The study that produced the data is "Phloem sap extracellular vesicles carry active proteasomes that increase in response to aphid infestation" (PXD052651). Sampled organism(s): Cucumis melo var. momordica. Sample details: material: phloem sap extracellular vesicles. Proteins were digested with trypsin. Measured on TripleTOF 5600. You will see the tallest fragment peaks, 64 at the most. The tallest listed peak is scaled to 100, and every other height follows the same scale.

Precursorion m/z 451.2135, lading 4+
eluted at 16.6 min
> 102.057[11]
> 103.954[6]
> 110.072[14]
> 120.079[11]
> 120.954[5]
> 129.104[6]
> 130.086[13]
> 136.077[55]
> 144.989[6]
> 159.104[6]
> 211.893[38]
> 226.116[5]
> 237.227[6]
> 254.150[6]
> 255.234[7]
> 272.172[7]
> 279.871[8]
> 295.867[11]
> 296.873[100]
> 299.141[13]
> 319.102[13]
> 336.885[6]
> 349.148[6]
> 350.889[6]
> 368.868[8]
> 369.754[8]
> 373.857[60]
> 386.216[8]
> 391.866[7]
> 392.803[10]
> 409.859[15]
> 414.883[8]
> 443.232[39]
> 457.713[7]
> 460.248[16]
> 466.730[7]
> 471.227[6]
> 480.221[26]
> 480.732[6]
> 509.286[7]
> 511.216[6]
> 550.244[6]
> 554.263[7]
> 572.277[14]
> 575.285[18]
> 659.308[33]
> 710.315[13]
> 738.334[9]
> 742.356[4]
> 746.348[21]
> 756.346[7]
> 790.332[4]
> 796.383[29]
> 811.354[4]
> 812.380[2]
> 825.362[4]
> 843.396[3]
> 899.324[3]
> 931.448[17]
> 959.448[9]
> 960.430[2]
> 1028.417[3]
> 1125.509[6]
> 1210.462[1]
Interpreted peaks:
- imm. Y, 136.077
- y4+, 443.232
- y6+, 659.308
- b7+, 796.383
- b8++, 480.221
- y7+, 746.348
- a8+, 931.448
- y5+, 572.277
- imm. H, 110.072
- imm. F, 120.079
- b8+, 959.448
- y3+, 386.216
- y5-H2O+, 554.263
- y2+, 272.172
- b8-H2O++, 471.227
- b10-H2O+, 1125.509
- y8+, 843.396
Interpretation: RFPHSGNYPSSEGNPR (secure, 99%)
Mass error: -2.4 ppm
Matched intensity: 37%
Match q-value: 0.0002